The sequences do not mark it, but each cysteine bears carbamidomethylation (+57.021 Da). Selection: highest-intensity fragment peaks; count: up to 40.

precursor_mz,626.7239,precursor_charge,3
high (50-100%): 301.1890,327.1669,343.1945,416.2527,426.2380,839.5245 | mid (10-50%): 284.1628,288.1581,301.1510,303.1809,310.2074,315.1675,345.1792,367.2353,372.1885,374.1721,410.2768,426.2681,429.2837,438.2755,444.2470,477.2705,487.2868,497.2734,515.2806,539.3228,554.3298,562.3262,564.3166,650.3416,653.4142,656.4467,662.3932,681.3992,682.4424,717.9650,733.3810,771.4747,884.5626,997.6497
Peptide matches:
- TVSGVAGPLVILDKVKGPK [99%]
Elemental formula: C86H152N22O24
Mass error: +7.9 ppm
Explained intensity: 60%
Neutral mass: 1877.150 Da
Assigned peaks: y(3)-NH3 (284.16), b(3) (288.16), y(3) (301.19), internal SGVA (315.17), b(4)-H2O (327.17), b(4) (345.18), internal GPLV (367.24), a(5) (416.25), b(5)-H2O (426.24), y(4) (429.28), b(5) (444.25), b(6)-H2O (497.27), b(6) (515.28), y(6) (656.45), y(13)++ (682.44), y(14)++ (717.97), y(7) (771.47), y(17)++ (839.52), y(8) (884.56), y(9) (997.65)

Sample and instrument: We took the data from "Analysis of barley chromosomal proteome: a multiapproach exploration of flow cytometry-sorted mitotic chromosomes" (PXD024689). The sample analysed here came from Hordeum vulgare. Protease: trypsin. Run on maXis.